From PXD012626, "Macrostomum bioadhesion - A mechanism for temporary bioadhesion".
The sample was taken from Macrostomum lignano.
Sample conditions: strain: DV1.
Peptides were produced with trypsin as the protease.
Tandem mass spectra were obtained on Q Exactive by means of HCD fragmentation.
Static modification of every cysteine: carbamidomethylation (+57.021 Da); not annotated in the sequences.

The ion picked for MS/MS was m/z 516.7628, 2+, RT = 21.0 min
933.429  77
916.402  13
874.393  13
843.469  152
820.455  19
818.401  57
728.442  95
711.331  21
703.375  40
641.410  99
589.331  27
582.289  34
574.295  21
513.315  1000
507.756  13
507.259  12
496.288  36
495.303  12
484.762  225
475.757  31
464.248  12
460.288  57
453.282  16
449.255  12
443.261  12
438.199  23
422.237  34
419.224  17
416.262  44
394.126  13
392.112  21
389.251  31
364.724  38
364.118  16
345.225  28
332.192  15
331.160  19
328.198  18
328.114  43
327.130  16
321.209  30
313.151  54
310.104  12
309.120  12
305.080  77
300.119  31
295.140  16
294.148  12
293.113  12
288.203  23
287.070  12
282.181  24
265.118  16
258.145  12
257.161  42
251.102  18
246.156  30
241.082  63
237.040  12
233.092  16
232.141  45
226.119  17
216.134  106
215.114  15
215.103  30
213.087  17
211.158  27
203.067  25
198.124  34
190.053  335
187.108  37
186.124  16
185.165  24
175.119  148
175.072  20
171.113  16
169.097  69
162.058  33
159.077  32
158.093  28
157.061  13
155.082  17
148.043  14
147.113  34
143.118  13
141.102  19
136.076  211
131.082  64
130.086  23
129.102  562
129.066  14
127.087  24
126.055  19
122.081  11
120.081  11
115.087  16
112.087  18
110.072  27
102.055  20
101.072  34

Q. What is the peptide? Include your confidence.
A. [Acetyl]-M[Oxidation]DSKPALGR 0.99

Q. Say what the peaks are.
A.
ion	m/z
y1 +R	175.119
y2 +G	232.141
y3 +L	345.225
y4 +A	416.262
y5 +P	513.315
y5^2	257.161
y6 +K	641.410
y6^2	321.209
y7 +S	728.442
y7^2	364.724
y8 +D	843.469
y8^2	422.237
b1 +[Acetyl]-M[Oxidation]	190.053
b2 +D	305.080
b3 +S	392.112
y1-NH3	158.093
y2-NH3	215.114
y3-NH3	328.198
y5-NH3	496.288
b2-CH4SO	241.082
b2-H2O	287.070
b3-CH4SO	328.114
a1	162.058
a3	364.118
parent-CH4SO^2	484.762
parent-H2O^2	507.756
PA-CO internal	141.102
LG-CO internal	143.118
PA internal	169.097
LG internal	171.113
DS-CO internal	175.072
SK-H2O internal	198.124
DS internal	203.067
SK internal	216.134
PAL internal	282.181
DSK-H2O internal	313.151
DSK internal	331.160
imm(R-NH3)	112.087

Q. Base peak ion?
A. The peak at m/z 513.315 belongs to y5, i.e. the last 5 residues (PALGR), charge 1+.

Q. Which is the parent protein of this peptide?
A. H15 domain-containing protein (A0A1I8J307), residues 1 to 9.

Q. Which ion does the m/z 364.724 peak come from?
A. Peak m/z 364.724 -> y7^2: the last 7 residues (SKPALGR), charge 2+.